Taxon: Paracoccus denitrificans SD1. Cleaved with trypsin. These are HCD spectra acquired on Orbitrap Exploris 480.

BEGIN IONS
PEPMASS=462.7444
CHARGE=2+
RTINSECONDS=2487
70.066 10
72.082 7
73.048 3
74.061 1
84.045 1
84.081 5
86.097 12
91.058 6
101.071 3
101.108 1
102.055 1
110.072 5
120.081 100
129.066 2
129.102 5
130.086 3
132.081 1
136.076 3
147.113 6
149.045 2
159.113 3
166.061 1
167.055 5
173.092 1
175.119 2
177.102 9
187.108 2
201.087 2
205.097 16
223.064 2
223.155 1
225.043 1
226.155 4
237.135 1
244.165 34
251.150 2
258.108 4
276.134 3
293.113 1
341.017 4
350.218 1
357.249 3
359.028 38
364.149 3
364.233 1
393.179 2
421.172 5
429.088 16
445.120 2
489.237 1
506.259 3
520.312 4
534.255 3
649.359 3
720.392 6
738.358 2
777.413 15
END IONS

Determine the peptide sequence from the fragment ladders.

The precursor ion at m/z 462.7444 carries charge 2+, so its neutral mass is 923.474 Da.

y series, C-terminal end first, starting from the mass of water plus a proton (19.018):
y1 147.113: +128.095 = K
y2 244.165: +97.052 = P
y3 357.249: +113.084 = L/I
y4 520.312: +163.063 = Y
y5 649.359: +129.047 = E
y6 720.392: +71.033 = A
y7 777.413: +57.021 = G
What is left from the last y ion to MH+: 147.07 = F

b-ion series, N-terminus onward, starting at 1.007 (a proton):
b2 205.097: +204.090 = a gap (could be F + G, in either order)
b3 276.134: +71.037 = A

The peptide matched here is FGAEYLPK; its mass is calculated as 923.475 Da. The mass differences alone cannot distinguish L from I.

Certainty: 99%
Interpreted peaks:
mz,ion
147.113,y1
244.165,y2
357.249,y3
520.312,y4
649.359,y5
720.392,y6
777.413,y7
205.097,b2
276.134,b3
129.102,y1-H2O
130.086,y1-NH3
226.155,y2-H2O
177.102,a2
101.071,int. GA-CO
129.066,int. GA
173.092,int. AE-CO
201.087,int. AE
258.108,int. GAE
293.113,int. EY
364.149,int. AEY
421.172,int. GAEY
70.066,imm P
84.045,imm E-H2O
84.081,imm K-NH3
86.097,imm L/I
101.108,imm K
102.055,imm E
120.081,imm F
136.076,imm Y